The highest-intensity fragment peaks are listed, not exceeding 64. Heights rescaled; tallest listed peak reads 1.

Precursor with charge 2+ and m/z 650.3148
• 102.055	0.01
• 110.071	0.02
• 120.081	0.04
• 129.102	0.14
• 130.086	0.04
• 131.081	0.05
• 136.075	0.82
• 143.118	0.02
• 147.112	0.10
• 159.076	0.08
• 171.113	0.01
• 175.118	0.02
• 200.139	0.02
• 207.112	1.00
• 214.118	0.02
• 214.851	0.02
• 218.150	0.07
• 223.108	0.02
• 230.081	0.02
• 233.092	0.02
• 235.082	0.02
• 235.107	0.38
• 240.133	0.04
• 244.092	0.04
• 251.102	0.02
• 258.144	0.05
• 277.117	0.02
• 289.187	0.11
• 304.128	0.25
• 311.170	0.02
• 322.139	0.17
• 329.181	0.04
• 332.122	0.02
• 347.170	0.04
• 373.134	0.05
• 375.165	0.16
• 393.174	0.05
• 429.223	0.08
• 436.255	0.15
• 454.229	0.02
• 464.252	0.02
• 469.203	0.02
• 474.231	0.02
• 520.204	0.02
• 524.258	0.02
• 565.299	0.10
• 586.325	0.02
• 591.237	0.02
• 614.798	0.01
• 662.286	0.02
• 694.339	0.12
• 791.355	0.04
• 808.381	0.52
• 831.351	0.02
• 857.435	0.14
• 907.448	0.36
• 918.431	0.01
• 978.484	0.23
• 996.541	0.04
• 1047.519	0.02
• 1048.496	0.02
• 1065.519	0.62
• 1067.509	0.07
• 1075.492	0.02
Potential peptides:
- AYSAVNEEFAAK	99%
Modifications: none | Calculated mass: 1298.6143 Da | Precursor error: +0.6 ppm | Bonds covered: 11 of 11 | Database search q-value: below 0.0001 | Protein match: Trehalose-6-phosphate synthase (100120006, A0A7M7IZH9)
Matched peaks:
- imm. E, 102.06
- imm. F, 120.08
- y1-H2O, 129.10
- y1-NH3, 130.09
- SA-CO internal, 131.08
- imm. Y, 136.08
- AV-CO internal, 143.12
- y1, 147.11
- SA internal, 159.08
- AV internal, 171.11
- y2-H2O, 200.14
- a2, 207.11
- VN internal, 214.12
- y2, 218.15
- YS-CO internal, 223.11
- YS-H2O internal, 233.09
- b2, 235.11
- SAV-H2O internal, 240.13
- NE internal, 244.09
- YS internal, 251.10
- SAV internal, 258.14
- EF internal, 277.12
- y3, 289.19
- b3-H2O, 304.13
- b3, 322.14
- NEE internal, 373.13
- b4-H2O, 375.17
- b4, 393.17
- y4, 436.26
- y8²⁺, 454.23
- b5-H2O, 474.23
- NEEF internal, 520.20
- y10-H2O²⁺, 524.26
- y5, 565.30
- y11²⁺, 614.80
- y6, 694.34
- y7-NH3, 791.36
- y7, 808.38
- y8, 907.45
- y9, 978.48
- y10-NH3, 1048.50
- y10, 1065.52

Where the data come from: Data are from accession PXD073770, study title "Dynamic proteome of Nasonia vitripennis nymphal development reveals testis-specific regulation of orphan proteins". This sample is of Nasonia vitripennis origin. Digestion protease: trypsin. For these measurements the instrument was Q Exactive HF.